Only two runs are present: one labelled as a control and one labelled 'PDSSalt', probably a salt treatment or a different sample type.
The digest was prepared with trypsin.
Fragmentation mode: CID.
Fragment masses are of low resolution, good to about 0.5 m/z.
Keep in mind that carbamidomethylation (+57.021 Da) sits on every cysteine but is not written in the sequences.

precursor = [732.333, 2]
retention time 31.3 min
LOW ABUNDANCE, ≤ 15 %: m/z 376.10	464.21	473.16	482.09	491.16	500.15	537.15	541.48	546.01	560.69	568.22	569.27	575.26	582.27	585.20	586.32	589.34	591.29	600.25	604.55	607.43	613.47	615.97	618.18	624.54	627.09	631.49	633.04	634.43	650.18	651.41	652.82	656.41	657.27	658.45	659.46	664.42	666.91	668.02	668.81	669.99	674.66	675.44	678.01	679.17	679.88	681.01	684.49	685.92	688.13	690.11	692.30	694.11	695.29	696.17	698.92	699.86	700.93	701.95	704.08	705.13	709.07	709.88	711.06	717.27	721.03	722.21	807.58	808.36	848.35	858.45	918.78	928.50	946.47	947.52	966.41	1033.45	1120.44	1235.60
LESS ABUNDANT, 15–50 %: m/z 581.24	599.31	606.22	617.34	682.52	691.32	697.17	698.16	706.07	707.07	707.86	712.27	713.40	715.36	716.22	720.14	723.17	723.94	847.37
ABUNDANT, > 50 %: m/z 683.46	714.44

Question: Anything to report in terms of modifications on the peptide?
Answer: The answer is no.

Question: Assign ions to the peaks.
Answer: 376.10: y(3) +NSR | 491.16: y(4) +D | 606.22: y(5) +D | 847.37: y(7) +IQ | 946.47: y(8) +V | 1033.45: y(9) +S | 1120.44: y(10) +S | 1235.60: y(11) +D | 668.02: y(12)++ +V | 617.34: b(6) | 858.45: b(8) +IQ | 473.16: y(4)-H2O | 928.50: y(8)-H2O | 500.15: b(5)-H2O | 599.31: b(6)-H2O | 712.27: b(7)-H2O | 723.17: precursor-H2O++ | 600.25: b(6)-H2O 13C | 848.35: y(7) 13C | 947.52: y(8) 13C

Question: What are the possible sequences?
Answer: EVDSSVIQDDNSR
Posterior probability: 99%
Also possible: none close

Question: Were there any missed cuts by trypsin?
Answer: Zero missed sites.

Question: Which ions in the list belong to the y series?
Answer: y3, y4, y5, y7, y8, y9, y10, y11 and y12.